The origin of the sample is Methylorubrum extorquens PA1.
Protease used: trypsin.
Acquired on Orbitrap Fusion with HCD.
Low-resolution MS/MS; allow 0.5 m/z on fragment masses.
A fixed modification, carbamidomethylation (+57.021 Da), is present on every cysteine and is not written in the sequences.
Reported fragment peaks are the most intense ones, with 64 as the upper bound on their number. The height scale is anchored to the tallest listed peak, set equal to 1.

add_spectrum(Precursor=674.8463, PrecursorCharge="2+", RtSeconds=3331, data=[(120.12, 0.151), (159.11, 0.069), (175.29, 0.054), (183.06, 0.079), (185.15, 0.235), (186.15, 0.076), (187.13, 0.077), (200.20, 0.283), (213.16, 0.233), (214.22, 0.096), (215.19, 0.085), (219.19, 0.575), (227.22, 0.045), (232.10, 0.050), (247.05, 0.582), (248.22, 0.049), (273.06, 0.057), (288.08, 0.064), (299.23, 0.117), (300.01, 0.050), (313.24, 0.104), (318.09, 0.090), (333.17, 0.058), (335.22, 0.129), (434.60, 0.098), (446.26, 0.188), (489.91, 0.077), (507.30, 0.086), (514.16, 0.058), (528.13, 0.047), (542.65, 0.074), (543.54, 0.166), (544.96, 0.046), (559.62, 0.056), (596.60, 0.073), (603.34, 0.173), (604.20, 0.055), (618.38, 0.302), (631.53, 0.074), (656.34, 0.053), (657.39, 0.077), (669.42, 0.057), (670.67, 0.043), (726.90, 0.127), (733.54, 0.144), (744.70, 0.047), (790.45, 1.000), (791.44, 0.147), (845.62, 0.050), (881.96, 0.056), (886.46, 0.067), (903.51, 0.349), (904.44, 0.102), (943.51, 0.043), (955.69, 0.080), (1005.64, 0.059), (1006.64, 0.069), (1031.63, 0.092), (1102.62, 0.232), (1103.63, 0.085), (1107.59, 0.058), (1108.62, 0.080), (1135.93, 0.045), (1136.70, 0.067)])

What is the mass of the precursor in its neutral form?
Neutral mass: 1347.678 Da; formula: (m/z − 1.00728) × 2.

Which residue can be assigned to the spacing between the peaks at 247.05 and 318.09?
The residue mass of alanine (A) is 71.04, which matches the gap of 71.04.

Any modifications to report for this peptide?
None to report.

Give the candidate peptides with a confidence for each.
FVAQIGDGDLTGR
Confidence: very high

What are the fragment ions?
y1 175.29, a2 219.19, y2 232.10, b2 247.05, b3 318.09, y3 333.17, b4 or y4 446.26, y10-H2O++ 507.30, y6 618.38, y7 733.54, y8 790.45, y8 M+1 791.44, y9 903.51, y9 M+1 904.44, y10 1031.63, y11 1102.62, y11 M+1 1103.63